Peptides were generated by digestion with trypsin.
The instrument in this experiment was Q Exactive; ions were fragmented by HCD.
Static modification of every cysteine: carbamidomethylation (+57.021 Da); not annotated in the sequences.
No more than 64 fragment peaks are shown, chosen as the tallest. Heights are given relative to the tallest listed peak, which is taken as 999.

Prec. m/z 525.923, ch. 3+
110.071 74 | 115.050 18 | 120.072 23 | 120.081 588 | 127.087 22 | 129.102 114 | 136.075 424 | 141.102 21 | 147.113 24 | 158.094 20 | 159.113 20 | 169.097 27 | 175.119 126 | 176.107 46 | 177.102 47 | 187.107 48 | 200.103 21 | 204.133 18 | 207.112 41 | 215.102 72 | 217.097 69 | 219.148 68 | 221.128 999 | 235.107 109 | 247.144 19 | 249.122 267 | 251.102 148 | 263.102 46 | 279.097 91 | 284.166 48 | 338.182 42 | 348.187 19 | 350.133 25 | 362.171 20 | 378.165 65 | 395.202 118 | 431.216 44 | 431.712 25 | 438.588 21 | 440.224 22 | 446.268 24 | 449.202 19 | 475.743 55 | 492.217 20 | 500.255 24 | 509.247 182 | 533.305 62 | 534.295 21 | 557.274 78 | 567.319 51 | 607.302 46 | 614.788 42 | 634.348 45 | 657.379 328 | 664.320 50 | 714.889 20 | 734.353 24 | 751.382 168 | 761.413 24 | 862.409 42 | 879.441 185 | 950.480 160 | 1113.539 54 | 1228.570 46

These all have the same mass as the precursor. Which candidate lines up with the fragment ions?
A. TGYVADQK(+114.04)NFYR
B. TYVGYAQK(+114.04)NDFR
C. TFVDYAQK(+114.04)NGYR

C. The counts of b and y ions that match are 2 for A, 1 for B and 16 for C.

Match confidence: very strong, 99%
Annotation:
m/z 175.119: y(1)
m/z 338.182: y(2)
m/z 395.202: y(3)
m/z 509.247: y(4)
m/z 751.382: y(5)
m/z 879.441: y(6)
m/z 440.224: y(6)²⁺
m/z 950.480: y(7)
m/z 475.743: y(7)²⁺
m/z 1113.539: y(8)
m/z 557.274: y(8)²⁺
m/z 1228.570: y(9)
m/z 614.788: y(9)²⁺
m/z 664.320: y(10)²⁺
m/z 249.122: b(2)
m/z 348.187: b(3)
m/z 158.094: y(1)-NH3
m/z 492.217: y(4)-NH3
m/z 734.353: y(5)-NH3
m/z 862.409: y(6)-NH3
m/z 431.712: y(6)-NH3²⁺
m/z 221.128: a(2)
m/z 187.107: VD-CO internal
m/z 200.103: AQ internal
m/z 207.112: YA-CO internal
m/z 215.102: VD internal
m/z 219.148: FV-CO internal
m/z 235.107: YA internal
m/z 247.144: FV internal
m/z 251.102: DY-CO internal
m/z 279.097: DY internal
m/z 350.133: DYA internal
m/z 362.171: FVD internal
m/z 378.165: VDY internal
m/z 449.202: VDYA internal
m/z 120.081: Imm-F
m/z 136.075: Imm-Y